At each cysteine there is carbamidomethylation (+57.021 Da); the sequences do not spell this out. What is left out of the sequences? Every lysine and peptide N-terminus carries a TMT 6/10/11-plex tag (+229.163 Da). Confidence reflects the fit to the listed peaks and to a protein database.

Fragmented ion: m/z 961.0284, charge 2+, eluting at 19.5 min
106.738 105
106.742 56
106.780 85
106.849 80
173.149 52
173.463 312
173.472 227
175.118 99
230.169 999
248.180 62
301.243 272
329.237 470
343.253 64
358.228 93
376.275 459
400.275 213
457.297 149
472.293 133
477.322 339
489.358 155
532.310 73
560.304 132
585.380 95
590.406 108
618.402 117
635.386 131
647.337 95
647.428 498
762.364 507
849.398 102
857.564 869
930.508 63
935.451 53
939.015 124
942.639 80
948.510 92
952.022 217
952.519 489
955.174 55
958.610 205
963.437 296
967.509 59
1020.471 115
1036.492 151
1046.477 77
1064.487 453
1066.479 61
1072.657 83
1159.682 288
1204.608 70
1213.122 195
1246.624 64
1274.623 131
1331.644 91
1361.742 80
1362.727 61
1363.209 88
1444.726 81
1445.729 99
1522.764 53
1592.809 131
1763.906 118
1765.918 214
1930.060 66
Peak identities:
376.28: y1
477.32: y2
590.41: y3
647.43: y4
857.56: y6
958.61: y7
1072.66: y8
1159.68: y9
1361.74: y11
1592.81: y13
329.24: b1
400.28: b2
560.30: b3
647.34: b4
762.36: b5
849.40: b6
963.44: b7
1064.49: b8
1274.62: b10
1331.64: b11
1444.73: b12
1046.48: b8-H2O
301.24: a1
532.31: a3
1036.49: a8
1246.62: a10
952.02: prec-H2O^2
952.52: prec-NH3^2
230.17: intact tag
1445.73: b12 13C
Possible identities:
#1 VACSDSNTPIGLTK, almost certain, 99%
PTMs: only the fixed ones; Formula: C76[13C]8H143N19[15N]2O27S; Monoisotopic mass: 1920.0392 Da; Precursor error: +1.6 ppm; Intensity explained: 69%; Cleavages seen: 12 of 13; Protein: Extracellular membrane protein CFEM domain-containing protein (CTHT_0035170, G0S6Q0)

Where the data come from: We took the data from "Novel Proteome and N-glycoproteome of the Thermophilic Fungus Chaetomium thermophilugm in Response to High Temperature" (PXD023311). Source species: Thermochaetoides thermophila. The protease here was trypsin. MS instrument: Q Exactive Plus | fragmentation: HCD.